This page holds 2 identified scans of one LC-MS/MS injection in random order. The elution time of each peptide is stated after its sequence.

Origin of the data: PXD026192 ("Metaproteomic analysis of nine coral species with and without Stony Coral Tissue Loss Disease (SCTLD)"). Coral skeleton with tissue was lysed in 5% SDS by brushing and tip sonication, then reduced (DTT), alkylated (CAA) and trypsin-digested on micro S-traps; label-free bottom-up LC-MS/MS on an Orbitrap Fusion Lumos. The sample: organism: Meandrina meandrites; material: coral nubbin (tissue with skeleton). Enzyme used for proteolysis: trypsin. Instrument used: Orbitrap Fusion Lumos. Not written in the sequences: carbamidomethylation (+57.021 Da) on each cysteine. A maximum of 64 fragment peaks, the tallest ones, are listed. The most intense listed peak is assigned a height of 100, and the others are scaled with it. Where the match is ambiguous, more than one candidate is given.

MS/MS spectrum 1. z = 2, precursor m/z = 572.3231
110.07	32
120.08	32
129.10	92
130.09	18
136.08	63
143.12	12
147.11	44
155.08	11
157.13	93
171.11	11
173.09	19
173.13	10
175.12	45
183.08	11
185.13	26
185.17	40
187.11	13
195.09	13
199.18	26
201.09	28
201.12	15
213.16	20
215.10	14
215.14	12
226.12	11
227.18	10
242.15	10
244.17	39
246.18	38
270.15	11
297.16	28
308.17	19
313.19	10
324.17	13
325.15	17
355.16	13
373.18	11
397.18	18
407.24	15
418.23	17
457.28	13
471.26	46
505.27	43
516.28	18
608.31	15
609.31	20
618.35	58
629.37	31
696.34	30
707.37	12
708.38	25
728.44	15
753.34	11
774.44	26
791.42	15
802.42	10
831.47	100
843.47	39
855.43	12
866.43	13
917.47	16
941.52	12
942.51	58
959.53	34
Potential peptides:
#1 AIQGGVLSGDVK, secure, 99%
Interpreted peaks:
147.11,y1+
246.18,y2+
418.23,y4+
505.27,y5+
618.35,y6+
774.44,y8+
831.47,y9+
959.53,y10+
185.13,b2+
313.19,b3+
129.10,y1-H2O+
130.09,y1-NH3+
941.52,y10-H2O+
942.51,y10-NH3+
471.26,y10-H2O++
157.13,a2+
373.18,internal-LSGD
Retention time: 32.2 min

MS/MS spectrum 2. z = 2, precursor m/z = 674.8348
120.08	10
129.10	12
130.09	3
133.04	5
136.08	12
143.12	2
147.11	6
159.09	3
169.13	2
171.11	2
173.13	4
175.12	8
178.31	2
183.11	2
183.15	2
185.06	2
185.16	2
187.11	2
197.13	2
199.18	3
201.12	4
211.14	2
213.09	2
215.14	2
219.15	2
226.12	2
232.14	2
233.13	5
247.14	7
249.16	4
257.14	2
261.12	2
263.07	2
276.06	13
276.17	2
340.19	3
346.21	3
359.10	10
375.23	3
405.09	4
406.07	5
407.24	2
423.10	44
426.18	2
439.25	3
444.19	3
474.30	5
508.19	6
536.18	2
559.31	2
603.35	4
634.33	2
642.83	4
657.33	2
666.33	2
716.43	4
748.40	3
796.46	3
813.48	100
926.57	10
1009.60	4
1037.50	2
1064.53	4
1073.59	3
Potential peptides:
#1 CDM(ox)IPLEVVTR, secure, 99%
Interpreted peaks:
175.12,y1+
276.17,y2+
375.23,y3+
474.30,y4+
603.35,y5+
716.43,y6+
813.48,y7+
407.24,y7++
926.57,y8+
1073.59,y9+
276.06,b2+
423.10,b3+
536.18,b4+
796.46,y7-NH3+
1009.60,y9-CH4SO+
359.10,b3-CH4SO+
405.09,b3-H2O+
133.04,a1+
508.19,a4+
642.83,prec-CH4SO++
173.13,internal-VT-CO
183.11,internal-VT-H2O
183.15,internal-IP-CO
201.12,internal-VT
211.14,internal-IP
233.13,internal-M(ox)I-CO
261.12,internal-M(ox)I
263.07,internal-DM(ox)
340.19,internal-PLE
439.25,internal-PLEV
Retention time: 44.3 min